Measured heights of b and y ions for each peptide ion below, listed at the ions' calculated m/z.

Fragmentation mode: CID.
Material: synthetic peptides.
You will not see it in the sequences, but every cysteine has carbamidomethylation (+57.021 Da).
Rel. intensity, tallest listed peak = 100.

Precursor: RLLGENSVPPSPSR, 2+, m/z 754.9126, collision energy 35
262.151 -- 4 y2
270.192 -- 3 b2
359.204 -- 9 y3
370.208 -- 2 y7²⁺
383.277 -- 2 b3
435.246 -- 1 b8²⁺
440.298 -- 6 b4
446.236 -- 6 y4
532.298 -- 2 b10²⁺
535.267 -- 3 y10²⁺
543.289 -- 8 y5
569.341 -- 47 b5
620.320 -- 3 y12²⁺
624.341 -- 13 b12²⁺
640.341 -- 87 y6
667.857 -- 5 b13²⁺
676.862 -- 3 y13²⁺
683.383 -- 12 b6
739.410 -- 38 y7
770.416 -- 19 b7
826.442 -- 13 y8
869.484 -- 100 b8
940.485 -- 32 y9
966.537 -- 5 b9
1063.589 -- 2 b10
1069.527 -- 4 y10
1126.549 -- 10 y11
1150.621 -- 22 b11
1239.633 -- 13 y12
1247.674 -- 5 b12
1334.706 -- 14 b13
1352.717 -- 24 y13

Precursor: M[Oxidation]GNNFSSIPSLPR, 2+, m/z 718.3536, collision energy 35
205.064 -- 1 b2
272.172 -- 7 y2
319.107 -- 1 b3
341.716 -- 1 y6²⁺
385.232 -- 2 y7²⁺
385.256 -- 2 y3
433.150 -- 1 b4
472.288 -- 2 y4
502.282 -- 1 y9²⁺
559.304 -- 1 y10²⁺
569.341 -- 100 y5
580.218 -- 7 b5
616.325 -- 1 y11²⁺
644.836 -- 1 y12²⁺
667.250 -- 2 b6
682.425 -- 6 y6
754.282 -- 1 b7
769.457 -- 6 y7
856.489 -- 13 y8
867.367 -- 21 b8
964.419 -- 1 b9
1003.557 -- 4 y9
1051.451 -- 1 b10
1117.600 -- 3 y10
1164.535 -- 8 b11
1231.643 -- 1 y11
1261.588 -- 1 b12
1288.664 -- 1 y12

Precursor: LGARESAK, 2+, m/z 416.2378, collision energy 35
147.113 -- 21 y1
171.113 -- 6 b2
218.150 -- 5 y2
242.150 -- 4 b3
264.150 -- 1 b5²⁺
295.666 -- 2 y5²⁺
305.182 -- 29 y3
307.666 -- 1 b6²⁺
331.185 -- 10 y6²⁺
343.185 -- 3 b7²⁺
359.696 -- 25 y7²⁺
398.251 -- 30 b4
434.225 -- 5 y4
527.294 -- 34 b5
590.326 -- 5 y5
614.326 -- 11 b6
661.363 -- 6 y6
685.363 -- 100 b7
718.384 -- 15 y7